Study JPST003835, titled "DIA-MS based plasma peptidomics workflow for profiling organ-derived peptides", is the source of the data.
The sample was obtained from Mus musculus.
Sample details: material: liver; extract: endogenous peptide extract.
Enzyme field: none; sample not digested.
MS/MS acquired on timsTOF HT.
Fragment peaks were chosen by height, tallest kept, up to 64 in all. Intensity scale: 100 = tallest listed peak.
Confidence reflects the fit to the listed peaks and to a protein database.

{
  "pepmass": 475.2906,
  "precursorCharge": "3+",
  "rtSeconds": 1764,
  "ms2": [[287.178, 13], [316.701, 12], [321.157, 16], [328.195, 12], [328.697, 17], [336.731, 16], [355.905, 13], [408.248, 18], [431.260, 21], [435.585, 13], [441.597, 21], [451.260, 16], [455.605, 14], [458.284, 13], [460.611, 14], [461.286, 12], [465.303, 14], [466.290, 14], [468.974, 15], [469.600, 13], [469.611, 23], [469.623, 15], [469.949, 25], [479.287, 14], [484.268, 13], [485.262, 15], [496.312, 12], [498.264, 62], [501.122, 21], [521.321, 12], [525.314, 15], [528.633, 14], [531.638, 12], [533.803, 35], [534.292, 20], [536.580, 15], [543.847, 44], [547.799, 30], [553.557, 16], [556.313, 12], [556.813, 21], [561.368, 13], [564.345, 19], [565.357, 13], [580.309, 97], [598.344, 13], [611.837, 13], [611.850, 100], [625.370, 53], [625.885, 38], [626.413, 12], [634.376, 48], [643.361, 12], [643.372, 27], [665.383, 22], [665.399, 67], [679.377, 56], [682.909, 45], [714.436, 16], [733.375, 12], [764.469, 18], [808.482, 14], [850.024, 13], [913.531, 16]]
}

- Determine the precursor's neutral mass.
  1422.850 Da, from (m/z − 1.00728) × 3.

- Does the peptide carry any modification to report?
  No modifications to list.

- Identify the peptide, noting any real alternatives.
  * RSLRFVTLLYR - 99%

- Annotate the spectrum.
  y2-NH3 = 321.157, y3 = 451.260, p-NH3+++ = 469.611, p-NH3+++ 13C = 469.949, y8-H2O++ = 525.314, b9++ = 543.847, y4 = 564.345, b10++ = 625.370, y10++ = 634.376, b5-NH3 = 643.372, y5 = 665.399, y6 = 764.469

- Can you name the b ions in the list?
  b9 and b10.

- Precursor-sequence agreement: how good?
  Theoretical m/z 475.2893; mass error +2.8 ppm.